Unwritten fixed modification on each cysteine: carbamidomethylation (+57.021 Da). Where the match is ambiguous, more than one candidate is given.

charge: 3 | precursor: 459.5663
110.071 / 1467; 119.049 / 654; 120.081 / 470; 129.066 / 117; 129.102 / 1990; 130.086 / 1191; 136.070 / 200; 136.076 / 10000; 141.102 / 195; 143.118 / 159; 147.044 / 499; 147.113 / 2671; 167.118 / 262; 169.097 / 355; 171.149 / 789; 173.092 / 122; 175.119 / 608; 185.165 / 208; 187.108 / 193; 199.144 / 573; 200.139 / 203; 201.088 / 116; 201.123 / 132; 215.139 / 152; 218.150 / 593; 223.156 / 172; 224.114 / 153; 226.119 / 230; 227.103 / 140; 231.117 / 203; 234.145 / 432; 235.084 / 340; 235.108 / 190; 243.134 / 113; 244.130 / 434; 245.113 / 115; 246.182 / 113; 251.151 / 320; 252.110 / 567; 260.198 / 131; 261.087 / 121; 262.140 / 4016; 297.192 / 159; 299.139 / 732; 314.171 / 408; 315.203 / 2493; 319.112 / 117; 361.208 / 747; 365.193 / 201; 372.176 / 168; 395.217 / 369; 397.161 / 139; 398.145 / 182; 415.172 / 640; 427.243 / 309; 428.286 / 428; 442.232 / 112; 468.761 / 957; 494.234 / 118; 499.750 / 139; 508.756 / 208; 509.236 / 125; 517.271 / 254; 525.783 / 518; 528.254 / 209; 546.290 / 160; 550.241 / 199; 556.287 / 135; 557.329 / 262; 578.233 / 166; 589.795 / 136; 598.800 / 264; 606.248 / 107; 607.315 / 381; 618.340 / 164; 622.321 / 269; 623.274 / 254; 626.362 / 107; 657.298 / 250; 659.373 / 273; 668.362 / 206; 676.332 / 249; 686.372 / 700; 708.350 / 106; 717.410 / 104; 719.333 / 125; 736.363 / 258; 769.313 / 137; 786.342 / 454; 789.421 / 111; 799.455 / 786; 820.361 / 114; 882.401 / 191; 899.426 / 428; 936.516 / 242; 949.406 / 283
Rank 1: YYDHLQELPAK (99%)
Monoisotopic mass: 1375.6772 Da; Precursor error: -0.1 ppm; Matched intensity: 53%; Neutral mass: 1375.677 Da; Order taken from the database: D3-Q6
Peak identities:
136.076,Imm-Y
147.113,y1
315.203,y3
129.102,y1-H2O
110.071,Imm-H
130.086,y1-NH3
299.139,a2
218.150,y2
525.783,y9^2
428.286,y4
607.315,y10^2
169.097,internal PA
251.151,internal HL
949.406,b7
598.800,y10-NH3^2
557.329,y5
517.271,y9-NH3^2
668.362,y6-NH3
200.139,y2-H2O
141.102,internal PA-CO
223.156,internal HL-CO
297.192,y3-H2O
215.139,internal EL-CO
201.123,y2-NH3
494.234,internal DHLQ
820.361,b6
243.134,internal EL

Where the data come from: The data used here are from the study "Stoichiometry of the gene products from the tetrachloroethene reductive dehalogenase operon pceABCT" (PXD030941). The sample was obtained from Dehalobacter restrictus. The protease used was trypsin. Note that the data were acquired on Orbitrap Exploris 480 with HCD fragmentation.